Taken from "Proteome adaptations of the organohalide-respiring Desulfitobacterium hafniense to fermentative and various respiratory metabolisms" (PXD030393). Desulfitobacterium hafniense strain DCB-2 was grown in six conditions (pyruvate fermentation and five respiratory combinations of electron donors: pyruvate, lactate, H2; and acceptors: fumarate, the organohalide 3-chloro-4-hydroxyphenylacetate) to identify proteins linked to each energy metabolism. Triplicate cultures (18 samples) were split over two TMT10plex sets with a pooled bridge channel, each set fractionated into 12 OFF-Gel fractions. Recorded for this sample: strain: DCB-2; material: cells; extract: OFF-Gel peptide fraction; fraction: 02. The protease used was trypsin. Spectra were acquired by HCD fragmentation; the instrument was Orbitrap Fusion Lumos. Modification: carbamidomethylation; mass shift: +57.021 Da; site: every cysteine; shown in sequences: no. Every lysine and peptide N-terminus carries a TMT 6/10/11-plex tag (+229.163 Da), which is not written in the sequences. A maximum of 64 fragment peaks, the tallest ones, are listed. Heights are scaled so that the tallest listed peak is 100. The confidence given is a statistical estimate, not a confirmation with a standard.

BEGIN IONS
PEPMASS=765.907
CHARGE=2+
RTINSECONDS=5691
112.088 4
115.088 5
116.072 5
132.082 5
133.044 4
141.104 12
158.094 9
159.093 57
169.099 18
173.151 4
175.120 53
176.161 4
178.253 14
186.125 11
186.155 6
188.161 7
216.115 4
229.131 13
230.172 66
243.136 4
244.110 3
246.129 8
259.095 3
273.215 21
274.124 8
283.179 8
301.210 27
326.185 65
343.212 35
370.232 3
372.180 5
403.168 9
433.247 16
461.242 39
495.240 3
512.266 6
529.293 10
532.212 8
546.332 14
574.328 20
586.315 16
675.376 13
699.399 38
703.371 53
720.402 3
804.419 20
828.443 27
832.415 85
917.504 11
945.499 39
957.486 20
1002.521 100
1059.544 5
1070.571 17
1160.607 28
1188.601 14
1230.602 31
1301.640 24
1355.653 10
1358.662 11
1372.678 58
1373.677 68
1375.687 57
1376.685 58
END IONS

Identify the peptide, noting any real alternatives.
ACLEELGWPAR
Probability correct: 0.99

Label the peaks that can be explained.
[(175.120, "y1"), (343.212, "y3"), (529.293, "y4"), (586.315, "y5"), (699.399, "y6"), (828.443, "y7"), (957.486, "y8"), (1070.571, "y9"), (1230.602, "y10"), (301.210, "b1"), (461.242, "b2"), (574.328, "b3"), (703.371, "b4"), (832.415, "b5"), (945.499, "b6"), (1002.521, "b7"), (1188.601, "b8"), (158.094, "y1-17"), (229.131, "y2-17"), (326.185, "y3-17"), (512.266, "y4-17"), (273.215, "a1"), (433.247, "a2"), (546.332, "a3"), (675.376, "a4"), (804.419, "a5"), (917.504, "a6"), (1160.607, "a8"), (141.104, "internal PA-28"), (169.099, "internal PA"), (216.115, "internal GW-28"), (243.136, "internal LE"), (244.110, "internal GW"), (246.129, "internal CL-28"), (259.095, "internal EE"), (274.124, "internal CL"), (372.180, "internal LEE"), (403.168, "internal CLE"), (532.212, "internal CLEE"), (112.088, "Imm-R-17"), (133.044, "Imm-C(cam)"), (159.093, "Imm-W"), (230.172, "tag ion")]